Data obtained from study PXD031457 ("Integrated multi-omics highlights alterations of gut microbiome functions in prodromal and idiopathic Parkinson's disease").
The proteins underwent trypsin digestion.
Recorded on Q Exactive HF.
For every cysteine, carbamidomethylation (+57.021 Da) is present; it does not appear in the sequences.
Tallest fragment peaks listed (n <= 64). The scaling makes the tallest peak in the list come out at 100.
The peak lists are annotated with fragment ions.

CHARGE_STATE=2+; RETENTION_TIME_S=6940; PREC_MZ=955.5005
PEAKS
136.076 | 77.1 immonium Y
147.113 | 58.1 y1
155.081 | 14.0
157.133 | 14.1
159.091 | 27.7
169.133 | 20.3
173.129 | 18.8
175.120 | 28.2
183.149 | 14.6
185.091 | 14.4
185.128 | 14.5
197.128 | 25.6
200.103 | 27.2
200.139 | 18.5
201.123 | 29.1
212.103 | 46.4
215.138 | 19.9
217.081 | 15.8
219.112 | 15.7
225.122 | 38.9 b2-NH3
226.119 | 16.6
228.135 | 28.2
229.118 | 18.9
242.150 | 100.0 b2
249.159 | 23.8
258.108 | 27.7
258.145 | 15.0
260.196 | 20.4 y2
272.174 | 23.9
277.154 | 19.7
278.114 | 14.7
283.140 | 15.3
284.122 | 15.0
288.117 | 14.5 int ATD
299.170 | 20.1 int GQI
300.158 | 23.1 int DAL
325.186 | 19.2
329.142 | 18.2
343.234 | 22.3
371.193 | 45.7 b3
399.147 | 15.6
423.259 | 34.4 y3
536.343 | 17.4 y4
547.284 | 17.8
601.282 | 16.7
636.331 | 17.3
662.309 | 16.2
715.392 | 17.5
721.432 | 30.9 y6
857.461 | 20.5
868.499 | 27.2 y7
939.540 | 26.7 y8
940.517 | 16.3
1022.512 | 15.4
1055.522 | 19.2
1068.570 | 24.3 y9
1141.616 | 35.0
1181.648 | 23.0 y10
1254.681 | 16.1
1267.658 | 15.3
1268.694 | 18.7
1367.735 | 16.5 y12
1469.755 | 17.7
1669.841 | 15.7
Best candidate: LQEATDALEAFGQIYLK (0.99)
Molecular formula: C87H136N20O28
Calculated mass: 1908.9833 Da
Error: +1.7 ppm
Share of listed intensity explained: 39%
Neutral mass: 1908.986 Da